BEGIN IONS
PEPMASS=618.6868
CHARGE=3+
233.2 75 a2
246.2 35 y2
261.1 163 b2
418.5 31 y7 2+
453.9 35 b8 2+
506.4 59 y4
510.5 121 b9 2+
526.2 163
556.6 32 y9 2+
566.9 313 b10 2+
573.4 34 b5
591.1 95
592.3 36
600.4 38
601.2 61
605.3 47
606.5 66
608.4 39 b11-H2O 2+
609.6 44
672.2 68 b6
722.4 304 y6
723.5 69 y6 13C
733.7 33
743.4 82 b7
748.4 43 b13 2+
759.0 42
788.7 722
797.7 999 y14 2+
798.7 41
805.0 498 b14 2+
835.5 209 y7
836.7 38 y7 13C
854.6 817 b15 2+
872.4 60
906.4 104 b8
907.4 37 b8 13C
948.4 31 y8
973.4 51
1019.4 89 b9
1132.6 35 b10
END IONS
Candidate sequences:
1. LFPTNVAYLLTDFLVK (99%)
Formula: C91H140N18O23
Monoisotopic mass: 1853.0339 Da
Precursor error: +2.5 ppm
Matched intensity: 74%
Cleavages seen: 11 of 15
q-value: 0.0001
Measured neutral mass: 1853.039 Da
Stretches of unproven order: L1-F2, P3-N5, T11-D12

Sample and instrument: The study covers Bathymodiolus thermophilus and Bathymodiolus azoricus. Sample conditions: material: gill tissue. Digestion was done with trypsin. The fragment scans are low resolution (about ±0.5 m/z).